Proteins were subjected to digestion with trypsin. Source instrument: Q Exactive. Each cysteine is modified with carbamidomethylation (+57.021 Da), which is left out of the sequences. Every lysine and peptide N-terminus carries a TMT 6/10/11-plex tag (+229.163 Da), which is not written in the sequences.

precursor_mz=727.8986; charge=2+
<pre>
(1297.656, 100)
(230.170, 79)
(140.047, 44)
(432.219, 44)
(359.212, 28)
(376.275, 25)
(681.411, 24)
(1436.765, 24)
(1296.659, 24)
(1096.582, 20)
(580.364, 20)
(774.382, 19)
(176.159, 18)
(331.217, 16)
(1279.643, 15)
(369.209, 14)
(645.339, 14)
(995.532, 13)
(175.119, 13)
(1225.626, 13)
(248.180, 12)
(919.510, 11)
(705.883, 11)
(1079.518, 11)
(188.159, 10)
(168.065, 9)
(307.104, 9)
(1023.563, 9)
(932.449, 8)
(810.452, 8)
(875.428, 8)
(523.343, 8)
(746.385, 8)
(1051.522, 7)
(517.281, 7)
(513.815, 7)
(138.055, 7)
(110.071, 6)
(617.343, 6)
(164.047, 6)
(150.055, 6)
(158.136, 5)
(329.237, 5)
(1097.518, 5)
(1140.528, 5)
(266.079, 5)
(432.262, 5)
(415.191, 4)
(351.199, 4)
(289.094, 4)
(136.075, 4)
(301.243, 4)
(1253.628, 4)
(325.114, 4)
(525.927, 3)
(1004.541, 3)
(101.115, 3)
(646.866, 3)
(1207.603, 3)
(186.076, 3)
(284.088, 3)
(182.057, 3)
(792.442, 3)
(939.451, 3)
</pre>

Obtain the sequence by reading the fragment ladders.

The precursor is at m/z 727.8986, its charge is 2+, and its neutral mass is 1453.783 Da.

y ions, from the C-terminus, starting at water plus a proton (19.018):
y1 376.275: +357.257 = K(+229.16)
y2 523.343: +147.068 = F
y3 580.364: +57.021 = G
y4 681.411: +101.047 = T
y5 810.452: +129.041 = E
y7 995.532: +185.080 = a mass that would fit A + N, or G + Q
y8 1096.582: +101.050 = T
Whole peptide (MH+) minus the last y ion: 358.21 = E with the terminal +229.16

b series (read from the N-terminus; start 1.007, a proton):
b1 359.212: +358.205 = E with the terminal +229.16
b3 517.281: +158.069 = a mass that would fit A + S, or G + T
b4 645.339: +128.058 = Q
b5 774.382: +129.043 = E
b6 875.428: +101.046 = T
b7 932.449: +57.021 = G
b8 1079.518: +147.069 = F
Subtracting water and the last b ion from MH+: 357.26 = K(+229.16)

Given the precursor mass, the b ion at 517.281 and the y ion at 995.532 break bonds that are 57.02 apart: G

The sequence assigned to this spectrum is ETGQETGFK, and its computed mass is 1453.782 Da.

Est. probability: 0.99
Peak identities: 230.170 tag ion; 331.217 a1; 359.212 b1; 376.275 y1; 432.262 a2; 517.281 b3; 523.343 y2; 580.364 y3; 617.343 a4; 645.339 b4; 681.411 y4; 746.385 a5; 774.382 b5; 792.442 y5-H2O; 810.452 y5; 875.428 b6; 932.449 b7; 995.532 y7; 1051.522 a8; 1079.518 b8; 1096.582 y8